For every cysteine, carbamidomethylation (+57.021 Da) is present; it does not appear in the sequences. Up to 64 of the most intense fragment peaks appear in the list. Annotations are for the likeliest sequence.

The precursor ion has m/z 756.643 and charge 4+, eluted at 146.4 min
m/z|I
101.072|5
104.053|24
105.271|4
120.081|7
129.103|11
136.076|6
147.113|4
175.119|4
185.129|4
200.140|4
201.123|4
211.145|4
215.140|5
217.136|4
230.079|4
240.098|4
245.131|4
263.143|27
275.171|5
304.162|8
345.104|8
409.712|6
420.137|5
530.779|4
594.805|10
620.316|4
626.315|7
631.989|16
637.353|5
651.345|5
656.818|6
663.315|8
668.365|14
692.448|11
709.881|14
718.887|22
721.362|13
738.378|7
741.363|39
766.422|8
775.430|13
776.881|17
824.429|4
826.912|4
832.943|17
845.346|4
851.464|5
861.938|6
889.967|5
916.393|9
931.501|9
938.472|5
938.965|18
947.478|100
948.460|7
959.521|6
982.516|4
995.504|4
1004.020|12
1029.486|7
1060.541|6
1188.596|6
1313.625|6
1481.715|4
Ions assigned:
mz,ion
147.113,y1 +K
275.171,y2 +Q
916.393,y8
1029.486,y9 +L
1481.715,y14
741.363,y14^2
776.881,y15^2 +A
861.938,y17^2 +AV
721.362,b7
409.712,b8^2 +P
931.501,b9 +I
1060.541,b10 +E
530.779,b10^2
1188.596,b11 +Q
594.805,b11^2
651.345,b12^2 +L
129.103,a2
101.072,imm Q
Peptide call: VGQHLGEPIEQLAVAPGGQLLASCAHDQK - good, 90%
Chemical formula: C130H211N39O42S
Backbone bonds with an ion: 12 of 28
Source protein: WD repeat-containing protein 55 (WDR55, A0A8V0YCA1)
Protein positions: 276-304
Specificity: one end was not made by the enzyme

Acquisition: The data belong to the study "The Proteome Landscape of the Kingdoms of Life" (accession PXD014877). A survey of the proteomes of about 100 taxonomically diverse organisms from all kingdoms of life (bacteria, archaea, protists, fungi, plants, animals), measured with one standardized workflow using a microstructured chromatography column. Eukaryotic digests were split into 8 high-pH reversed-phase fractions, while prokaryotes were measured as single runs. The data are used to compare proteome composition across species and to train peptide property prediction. The sample: organism: Gallus gallus; fraction: high-pH fraction 7. Digest: trypsin. Note that the data were acquired on Q Exactive with HCD fragmentation.